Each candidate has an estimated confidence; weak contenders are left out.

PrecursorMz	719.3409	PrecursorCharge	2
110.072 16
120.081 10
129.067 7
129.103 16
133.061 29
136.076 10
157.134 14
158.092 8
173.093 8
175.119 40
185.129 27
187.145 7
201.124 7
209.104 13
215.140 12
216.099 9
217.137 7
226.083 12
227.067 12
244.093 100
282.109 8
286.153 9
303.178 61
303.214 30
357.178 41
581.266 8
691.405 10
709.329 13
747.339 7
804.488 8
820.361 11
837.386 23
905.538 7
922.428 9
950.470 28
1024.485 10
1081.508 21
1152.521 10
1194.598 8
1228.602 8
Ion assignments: y1 at 175.119; y2 at 303.178; y4 at 581.266; y5 at 709.329; y6 at 837.386; y7 at 950.470; y8 at 1081.508; y9 at 1194.598; b2 at 244.093; b3 at 357.178; y1-NH3 at 158.092; y2-NH3 at 286.153; y6-NH3 at 820.361; b2-H2O at 226.083; b2-NH3 at 227.067; a2 at 216.099; imm. Y at 136.076
Top hit: DQLMLQQYDQR [very high]
Molecular formula: C60H96N18O21S
Share of listed intensity explained: 60%
Cleavages seen: 8 of 10
From protein: Cytoskeleton assembly control protein Sla2 (eat-2, Q7SDY1)
Neutral mass: 1436.667 Da
Residues the ladder does not order: D1-Q2, Y8-D9

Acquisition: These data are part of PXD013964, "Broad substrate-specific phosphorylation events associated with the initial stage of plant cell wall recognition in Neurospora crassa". Biological source: Neurospora crassa. Proteolytic enzyme: trypsin. Spectrometer: Q Exactive.